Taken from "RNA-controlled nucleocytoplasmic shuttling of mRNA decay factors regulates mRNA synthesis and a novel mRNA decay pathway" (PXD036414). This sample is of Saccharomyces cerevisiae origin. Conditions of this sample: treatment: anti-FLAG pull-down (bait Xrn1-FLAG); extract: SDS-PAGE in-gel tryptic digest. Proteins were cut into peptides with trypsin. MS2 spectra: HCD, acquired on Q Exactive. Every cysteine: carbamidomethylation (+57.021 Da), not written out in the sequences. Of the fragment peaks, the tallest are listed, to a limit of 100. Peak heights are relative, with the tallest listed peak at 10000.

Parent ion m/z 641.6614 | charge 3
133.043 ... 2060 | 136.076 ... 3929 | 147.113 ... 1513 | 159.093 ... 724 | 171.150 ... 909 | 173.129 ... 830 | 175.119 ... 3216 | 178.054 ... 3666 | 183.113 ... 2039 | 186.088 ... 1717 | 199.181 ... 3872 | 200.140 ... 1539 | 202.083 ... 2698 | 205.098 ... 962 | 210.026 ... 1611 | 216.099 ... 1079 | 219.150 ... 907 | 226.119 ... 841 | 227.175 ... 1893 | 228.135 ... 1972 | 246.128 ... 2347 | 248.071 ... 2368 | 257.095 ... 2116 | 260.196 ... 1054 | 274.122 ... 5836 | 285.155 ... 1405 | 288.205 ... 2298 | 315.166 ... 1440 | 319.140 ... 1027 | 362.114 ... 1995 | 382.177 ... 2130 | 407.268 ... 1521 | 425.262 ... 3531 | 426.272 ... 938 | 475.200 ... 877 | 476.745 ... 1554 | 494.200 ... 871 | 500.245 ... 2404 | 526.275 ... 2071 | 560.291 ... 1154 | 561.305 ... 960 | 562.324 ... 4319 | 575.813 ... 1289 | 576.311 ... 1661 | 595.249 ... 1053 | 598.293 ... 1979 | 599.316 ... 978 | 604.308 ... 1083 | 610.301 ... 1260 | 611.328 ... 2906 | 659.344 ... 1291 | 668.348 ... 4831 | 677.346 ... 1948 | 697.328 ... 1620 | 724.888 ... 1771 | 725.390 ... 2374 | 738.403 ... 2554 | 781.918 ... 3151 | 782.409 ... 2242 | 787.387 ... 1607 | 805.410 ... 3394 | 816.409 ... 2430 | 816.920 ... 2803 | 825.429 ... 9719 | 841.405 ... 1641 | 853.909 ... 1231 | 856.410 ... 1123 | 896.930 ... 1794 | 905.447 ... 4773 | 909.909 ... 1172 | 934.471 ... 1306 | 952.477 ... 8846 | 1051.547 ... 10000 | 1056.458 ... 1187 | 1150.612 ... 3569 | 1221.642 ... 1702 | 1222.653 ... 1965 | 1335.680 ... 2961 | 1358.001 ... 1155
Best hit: ICSNLNAVVFQDHHLR (99%)
Formula: C83H131N27O24S | Calculated monoisotopic mass: 1921.9581 Da | Share of listed intensity explained: 67% | Cleavages seen: 15 of 15 | Source protein: Nucleolar protein 12 (NOP12, Q08208) | Protein's organism: Saccharomyces cerevisiae
Peak identities:
y1	175.119
y2	288.205
y3	425.262
y4	562.324
y5	677.346
y6	805.410
y7	952.477
y7 2+	476.745
y8	1051.547
y8 2+	526.275
y9	1150.612
y9 2+	575.813
y10	1221.642
y10 2+	611.328
y11	1335.680
y11 2+	668.348
y12 2+	724.888
y13 2+	781.918
y14 2+	825.429
y15 2+	905.447
b2	274.122
b4	475.200
y5-H2O	659.344
y6-H2O	787.387
y7-H2O	934.471
y14-H2O 2+	816.409
y14-NH3 2+	816.920
y15-NH3 2+	896.930
a2	246.128
int(NA)	186.088
int(NL-CO)	200.140
int(SN)	202.083
int(NL)	228.135
int(CS)	248.071
int(NAV)	285.155
int(SNL)	315.166
int(CSN)	362.114
imm(C(cam))	133.043
y9 2+ iso1	576.311
y12 2+ iso1	725.390
y10 iso1	1222.653